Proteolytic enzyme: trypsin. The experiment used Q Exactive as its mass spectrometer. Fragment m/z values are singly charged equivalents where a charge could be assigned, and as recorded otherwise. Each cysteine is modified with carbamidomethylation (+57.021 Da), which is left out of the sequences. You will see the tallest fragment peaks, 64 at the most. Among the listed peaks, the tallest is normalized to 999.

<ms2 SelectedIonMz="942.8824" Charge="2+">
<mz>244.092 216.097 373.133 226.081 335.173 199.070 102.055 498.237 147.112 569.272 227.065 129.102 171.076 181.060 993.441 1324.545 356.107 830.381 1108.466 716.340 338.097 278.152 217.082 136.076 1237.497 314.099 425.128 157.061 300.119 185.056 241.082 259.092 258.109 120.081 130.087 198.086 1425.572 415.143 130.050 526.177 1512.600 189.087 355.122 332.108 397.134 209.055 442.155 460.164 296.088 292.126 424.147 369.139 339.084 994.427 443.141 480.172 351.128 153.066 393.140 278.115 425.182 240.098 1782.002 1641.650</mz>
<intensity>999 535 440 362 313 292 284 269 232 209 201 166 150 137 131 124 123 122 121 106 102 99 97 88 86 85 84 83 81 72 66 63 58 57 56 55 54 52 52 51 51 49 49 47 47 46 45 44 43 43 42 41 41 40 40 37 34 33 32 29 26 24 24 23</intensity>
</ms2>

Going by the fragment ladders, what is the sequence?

Converting the precursor at m/z 942.8824 (2+) to neutral mass gives 1883.750 Da.

With water plus a proton (19.018) as the starting point, the y ladder from the C-terminus reads:
y1 147.112: +128.094 = K
y2 278.152: +131.040 = M
y3 335.173: +57.021 = G
y4 498.237: +163.064 = Y
y5 569.272: +71.035 = A
y6 716.340: +147.068 = F
y7 830.381: +114.041 = N
y8 993.441: +163.060 = Y
y9 1108.466: +115.025 = D
y11 1324.545: +216.079 = a gap consistent with D + T, or E + S
y ion 1641.650: +317.105 = a gap consistent with M + W
Step from the final y ion to the whole peptide (MH+): 243.11 = a gap consistent with D + K, or G + W

b ions, from the N-terminus, starting at a proton (1.007):
b2 244.092: +243.085 = a gap consistent with D + Q, or E + N, or G + W
b3 373.133: +129.041 = E
b4 460.164: +87.031 = S

The complement of y 1324.545 lies 101.06 from b 460.164: T

Together the steps give [243.085]EST[216.079]DYNFAYGMK, with each open stretch written as its mass.

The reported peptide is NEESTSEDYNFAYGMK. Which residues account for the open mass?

243.085 = NE (calculated 243.086)
216.079 = SE (calculated 216.075)
Whole peptide: calculated 1883.752 Da, measured 1883.750.

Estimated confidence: 99%
Assigned peaks:
147.112	y_1
278.152	y_2
335.173	y_3
498.237	y_4
569.272	y_5
716.340	y_6
830.381	y_7
993.441	y_8
1108.466	y_9
1324.545	y_11
1641.650	y_14
244.092	b_2
373.133	b_3
460.164	b_4
129.102	y_1-18
130.087	y_1-17
226.081	b_2-18
227.065	b_2-17
355.122	b_3-18
356.107	b_3-17
442.155	b_4-18
443.141	b_4-17
216.097	a_2
171.076	ST-18 internal
189.087	ST internal
199.070	ES-18 internal
217.082	ES internal
241.082	EE-18 internal
259.092	EE internal
292.126	AYG internal
314.099	SED-18 internal
332.108	SED internal
393.140	DYN internal
425.182	YNF internal
102.055	imm. E
120.081	imm. F
136.076	imm. Y